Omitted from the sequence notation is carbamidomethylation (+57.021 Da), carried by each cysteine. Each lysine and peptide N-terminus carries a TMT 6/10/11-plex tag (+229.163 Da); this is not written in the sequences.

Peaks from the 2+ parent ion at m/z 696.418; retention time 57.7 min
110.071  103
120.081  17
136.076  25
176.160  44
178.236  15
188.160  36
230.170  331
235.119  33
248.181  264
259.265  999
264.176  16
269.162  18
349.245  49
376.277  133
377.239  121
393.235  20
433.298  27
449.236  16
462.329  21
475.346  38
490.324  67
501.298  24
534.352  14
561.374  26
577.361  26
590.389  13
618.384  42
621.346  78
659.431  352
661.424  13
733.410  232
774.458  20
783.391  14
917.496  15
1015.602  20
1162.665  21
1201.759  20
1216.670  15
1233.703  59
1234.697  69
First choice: FLQDPSVK, 0.99
Modified residues: only the fixed ones
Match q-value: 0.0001
Species: Bacillus subtilis
Neutral mass: 1390.821 Da
Residues whose order the peaks leave open: P5-S6
Peaks accounted for: y1 = 376.28; y2 = 475.35; y4 = 659.43; y5 = 774.46; y7 = 1015.60; b1 = 377.24; b2 = 490.32; b3 = 618.38; b4 = 733.41; b6 = 917.50; a1 = 349.25; a2 = 462.33; a3 = 590.39; immonium F = 120.08; intact tag = 230.17

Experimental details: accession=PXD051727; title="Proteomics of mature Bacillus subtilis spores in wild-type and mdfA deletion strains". Sample source (organism): Bacillus subtilis PY79. The peptides result from digestion with trypsin. Acquired on Orbitrap Fusion.